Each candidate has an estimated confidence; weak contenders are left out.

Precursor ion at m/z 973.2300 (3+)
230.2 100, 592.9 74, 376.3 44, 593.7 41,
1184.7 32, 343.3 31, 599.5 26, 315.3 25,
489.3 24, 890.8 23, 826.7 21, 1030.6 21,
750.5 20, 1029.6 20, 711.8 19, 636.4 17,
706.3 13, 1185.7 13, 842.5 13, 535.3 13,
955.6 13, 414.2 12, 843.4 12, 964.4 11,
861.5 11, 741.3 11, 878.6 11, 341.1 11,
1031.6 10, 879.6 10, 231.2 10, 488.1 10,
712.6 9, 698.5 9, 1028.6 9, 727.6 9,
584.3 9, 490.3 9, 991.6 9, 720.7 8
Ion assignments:
y1 376.3
y2 489.3
y3 636.4
y4 750.5
y5 878.6
y6 991.6
b1 343.3
b2 414.2
b4 599.5
b6^2+ 535.3
b7 1184.7
b7^2+ 592.9
b10^2+ 720.7
b12^2+ 826.7
b13^2+ 890.8
b14^2+ 964.4
y5-NH3 861.5
a1 315.3
y2 isotope 490.3
b7 isotope 1185.7
Candidate: (tmt)-IAGQLK(tmt)DPGTPDQFLQNFLK(tmt)
Conf.: very strong, 99%
Modified residues: a TMT 6/10/11-plex tag on the N-terminus, a TMT 6/10/11-plex tag on K6 and a TMT 6/10/11-plex tag on K20 | Chemical formula: C126[13C]12H220N29[15N]3O36 | Calculated mass: 2916.6682 Da | Cleavages seen: 14 of 19 | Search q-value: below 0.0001 | From protein: Sulfotransferase 2B1 (Sult2b1, O35400) | Organism: Mus musculus | Neutral mass: 2916.668 Da

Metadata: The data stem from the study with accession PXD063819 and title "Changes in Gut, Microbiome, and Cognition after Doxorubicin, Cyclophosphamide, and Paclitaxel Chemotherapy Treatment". Organism: Mus musculus. Proteolysis was carried out with trypsin. Recorded on Orbitrap Eclipse. Fragments were measured at unit resolution, so match them within 0.5 m/z.